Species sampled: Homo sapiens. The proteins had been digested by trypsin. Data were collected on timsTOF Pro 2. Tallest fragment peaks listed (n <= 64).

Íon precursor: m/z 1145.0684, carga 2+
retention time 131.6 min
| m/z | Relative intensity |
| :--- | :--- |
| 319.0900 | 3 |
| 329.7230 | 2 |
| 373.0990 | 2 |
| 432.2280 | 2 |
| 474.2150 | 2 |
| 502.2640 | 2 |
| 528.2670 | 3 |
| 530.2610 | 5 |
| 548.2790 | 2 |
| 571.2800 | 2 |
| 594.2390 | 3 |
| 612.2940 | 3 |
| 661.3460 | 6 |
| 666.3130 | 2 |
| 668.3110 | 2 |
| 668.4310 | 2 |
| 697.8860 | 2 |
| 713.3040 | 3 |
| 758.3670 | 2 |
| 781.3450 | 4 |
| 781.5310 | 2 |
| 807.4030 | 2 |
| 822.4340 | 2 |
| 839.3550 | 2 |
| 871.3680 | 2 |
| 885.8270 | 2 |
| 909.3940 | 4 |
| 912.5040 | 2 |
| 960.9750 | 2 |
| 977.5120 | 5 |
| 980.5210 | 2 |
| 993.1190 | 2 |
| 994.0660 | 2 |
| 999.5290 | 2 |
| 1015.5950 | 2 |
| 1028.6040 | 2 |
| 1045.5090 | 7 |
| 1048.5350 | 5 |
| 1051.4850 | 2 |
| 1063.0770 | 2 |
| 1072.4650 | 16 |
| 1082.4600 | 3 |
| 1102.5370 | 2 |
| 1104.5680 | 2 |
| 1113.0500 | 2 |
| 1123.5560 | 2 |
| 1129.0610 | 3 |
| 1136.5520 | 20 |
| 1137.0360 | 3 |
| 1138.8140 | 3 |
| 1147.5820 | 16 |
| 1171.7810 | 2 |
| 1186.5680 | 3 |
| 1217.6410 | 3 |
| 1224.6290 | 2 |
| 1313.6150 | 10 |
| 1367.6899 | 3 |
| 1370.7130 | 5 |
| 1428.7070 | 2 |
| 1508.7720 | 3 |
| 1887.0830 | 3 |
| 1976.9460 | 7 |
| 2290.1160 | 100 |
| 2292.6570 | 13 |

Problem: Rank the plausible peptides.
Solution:
* SLLSM[+15.9949]LSDLQIYQDSFEQR (confidence 0.90)

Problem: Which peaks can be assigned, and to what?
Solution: 432.2280 is y3+ | 530.2610 is b5-H2O+ | 548.2790 is b5+ | 661.3460 is b6+ | 666.3130 is y5+ | 781.3450 is y6+ | 909.3940 is y7+ | 912.5040 is b9-CH4SO+ | 1072.4650 is y8+ | 1104.5680 is b10+ | 1113.0500 is precursor-CH4SO++ | 1136.5520 is precursor-NH3++ | 1217.6410 is b11+ | 1313.6150 is y10+ | 1508.7720 is b13+

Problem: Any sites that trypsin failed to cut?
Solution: Missed sites: 0.

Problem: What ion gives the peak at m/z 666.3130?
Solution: m/z 666.3130 represents y5+, namely the last 5 residues (SFEQR), charge 1+.